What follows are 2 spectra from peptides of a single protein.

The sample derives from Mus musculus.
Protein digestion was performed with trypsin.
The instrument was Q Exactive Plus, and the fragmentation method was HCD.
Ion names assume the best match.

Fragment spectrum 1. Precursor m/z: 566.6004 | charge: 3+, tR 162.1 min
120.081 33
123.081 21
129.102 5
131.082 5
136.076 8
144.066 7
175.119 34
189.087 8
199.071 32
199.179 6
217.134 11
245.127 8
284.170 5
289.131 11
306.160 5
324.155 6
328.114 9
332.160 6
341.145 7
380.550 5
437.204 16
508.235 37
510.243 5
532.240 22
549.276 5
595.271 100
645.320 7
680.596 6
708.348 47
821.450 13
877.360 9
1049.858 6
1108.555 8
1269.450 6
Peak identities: 175.119 = y1; 306.160 = y2; 437.204 = y3; 508.235 = y4; 595.271 = y5; 708.348 = y6; 821.450 = y7; 1108.555 = y10; 877.360 = b8; 289.131 = y2-NH3; 199.071 = b2-H2O; 328.114 = b3-H2O; 189.087 = a2; 217.134 = PF-CO internal; 245.127 = PF internal; 332.160 = PFS internal; 532.240 = PFSAE internal; 120.081 = immonium F
Peptide call: DTEPFSAELLSAMMR - 0.99

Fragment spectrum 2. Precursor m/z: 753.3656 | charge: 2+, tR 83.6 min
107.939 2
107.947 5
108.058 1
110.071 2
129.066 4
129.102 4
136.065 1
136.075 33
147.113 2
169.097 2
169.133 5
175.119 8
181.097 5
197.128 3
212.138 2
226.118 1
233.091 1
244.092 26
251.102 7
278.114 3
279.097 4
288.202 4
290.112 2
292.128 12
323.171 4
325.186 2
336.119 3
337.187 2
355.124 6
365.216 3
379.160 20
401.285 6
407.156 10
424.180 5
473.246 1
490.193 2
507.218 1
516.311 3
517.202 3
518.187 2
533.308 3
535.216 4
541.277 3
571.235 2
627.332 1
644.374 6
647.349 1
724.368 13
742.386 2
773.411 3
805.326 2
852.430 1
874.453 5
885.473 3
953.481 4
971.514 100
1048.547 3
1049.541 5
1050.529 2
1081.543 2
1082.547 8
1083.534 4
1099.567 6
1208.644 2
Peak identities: 175.119 = y1; 288.202 = y2; 401.285 = y3; 516.311 = y4; 644.374 = y5; 773.411 = y6; 874.453 = y7; 971.514 = y8; 1099.567 = y9; 129.066 = b2; 244.092 = b3; 407.156 = b4; 535.216 = b5; 1082.547 = y9-NH3; 541.277 = y9-H2O++; 517.202 = b5-H2O; 518.187 = b5-NH3; 379.160 = a4; 507.218 = a5; 226.118 = QP internal; 251.102 = DY-CO internal; 279.097 = DY internal; 292.128 = YQ internal; 336.119 = GDY internal; 571.235 = PTEQD internal; 136.075 = immonium Y
Peptide call: AGDYQPTEQDILR - 0.99

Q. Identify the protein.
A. Guanine nucleotide-binding protein G(o) subunit alpha (Gnao1, P18872).

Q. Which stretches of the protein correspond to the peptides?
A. DTEPFSAELLSAMMR (116-130), AGDYQPTEQDILR (165-177).

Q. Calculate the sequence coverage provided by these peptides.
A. In residues: 28 of 354, or 8%.